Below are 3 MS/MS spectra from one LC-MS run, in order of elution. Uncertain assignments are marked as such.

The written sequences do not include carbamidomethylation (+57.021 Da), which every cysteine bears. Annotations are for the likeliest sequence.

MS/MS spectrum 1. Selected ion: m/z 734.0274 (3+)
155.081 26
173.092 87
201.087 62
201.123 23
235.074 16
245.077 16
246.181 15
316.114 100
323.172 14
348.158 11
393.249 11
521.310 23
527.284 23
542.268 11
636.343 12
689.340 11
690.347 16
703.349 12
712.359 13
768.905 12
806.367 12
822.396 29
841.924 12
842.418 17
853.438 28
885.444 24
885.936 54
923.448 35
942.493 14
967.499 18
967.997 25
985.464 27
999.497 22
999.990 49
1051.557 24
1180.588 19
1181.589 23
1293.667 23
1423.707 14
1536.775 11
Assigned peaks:
246.181 → y2 +VK
393.249 → y3 +F
521.310 → y5 +GA
636.343 → y6 +D
822.396 → y8 +GE
923.448 → y9 +T
1051.557 → y10 +K
1180.588 → y11 +E
1293.667 → y12 +L
841.924 → y15^2 +M[+15.9949]LE
885.444 → y16^2 +S
999.497 → y18^2 +DL
201.087 → b2 +AE
316.114 → b3 +D
703.349 → y13-NH3^2
853.438 → y16-CH4SO^2
967.499 → y18-CH4SO^2
173.092 → a2
201.123 → LS internal
235.074 → SM[+15.9949] internal
245.077 → ED internal
348.158 → LSM[+15.9949] internal
967.997 → y18-CH4SO^2 isotope
999.990 → y18^2 isotope
1181.589 → y11 isotope
Matches:
  AEDLSM[+15.9949]LELEKTGEDGAFVK picked at isotope +2 - very strong, 99%
Calculated monoisotopic mass: 2197.0460 Da; Explained intensity: 72%

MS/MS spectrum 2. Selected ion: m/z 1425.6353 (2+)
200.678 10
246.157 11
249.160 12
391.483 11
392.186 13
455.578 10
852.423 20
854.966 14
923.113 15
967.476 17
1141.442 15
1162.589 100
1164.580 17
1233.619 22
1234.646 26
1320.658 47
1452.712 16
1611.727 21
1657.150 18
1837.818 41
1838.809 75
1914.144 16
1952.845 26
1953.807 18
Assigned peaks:
246.157 → y2 +AR
852.423 → y7
1162.589 → y10 +PVN
1233.619 → y11 +A
1320.658 → y12 +S
1611.727 → y14 +CM
1837.818 → y16 +PE
1952.845 → y17 +N[+0.9840]
392.186 → b3 +LYD
249.160 → a2
1838.809 → y16 isotope
Matches:
  LYDYLNDN[+0.9840]PECMSAPVNYTNDIAR picked at isotope +1 - weak, 45%
  LYDYLNDNPECMSAPVNYTNDIAR picked at isotope +2 - weak, 40%
  something else - very weak, 15%

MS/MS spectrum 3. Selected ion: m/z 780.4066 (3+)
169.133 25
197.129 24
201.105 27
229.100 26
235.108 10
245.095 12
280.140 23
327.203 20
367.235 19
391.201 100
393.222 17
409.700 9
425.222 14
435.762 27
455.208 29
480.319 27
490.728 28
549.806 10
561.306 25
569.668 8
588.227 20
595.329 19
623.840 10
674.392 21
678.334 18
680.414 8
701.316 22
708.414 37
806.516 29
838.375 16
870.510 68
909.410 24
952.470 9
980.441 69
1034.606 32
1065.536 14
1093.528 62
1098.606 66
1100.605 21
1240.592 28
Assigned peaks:
391.201 → y3 +PM[+15.9949]K
561.306 → y5 +GI
674.392 → y6 +I
870.510 → y8 +PV
435.762 → y8^2
1098.606 → y10 +PM
549.806 → y10^2
280.140 → b3 +AAH
393.222 → b4 +L
678.334 → b7 +PGM
838.375 → b8 +C
909.410 → b9 +A
455.208 → b9^2
980.441 → b10 +A
490.728 → b10^2
1093.528 → b11 +L
1240.592 → b12 +F
327.203 → y3-CH4SO
806.516 → y8-CH4SO
1034.606 → y10-CH4SO
1065.536 → a11
169.133 → PV-CO internal
197.129 → PV internal
201.105 → PM-CO internal
229.100 → PM internal
245.095 → PM[+15.9949] internal
367.235 → PVIG internal
425.222 → PMPV internal
480.319 → PVIGI internal
588.227 → PGMCAA internal
595.329 → PMPVIG internal
Matches:
  AAHLPGMCAALFPMPVIGIPM[+15.9949]K picked at isotope +1 - strong, 90%
  AAHLPGMCAALFPMPVIGIP[+15.9949]MK picked at isotope +1 - very weak, 10%
Calculated monoisotopic mass: 2337.1870 Da; Explained intensity: 87%

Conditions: Species in the dataset: Anaerostipes caccae and Pseudoramibacter alactolyticus. Conditions of this sample: material: cells; time: mid-exponential phase. Proteolytic enzyme: trypsin. Precursors were fragmented using HCD; instrument: Q Exactive.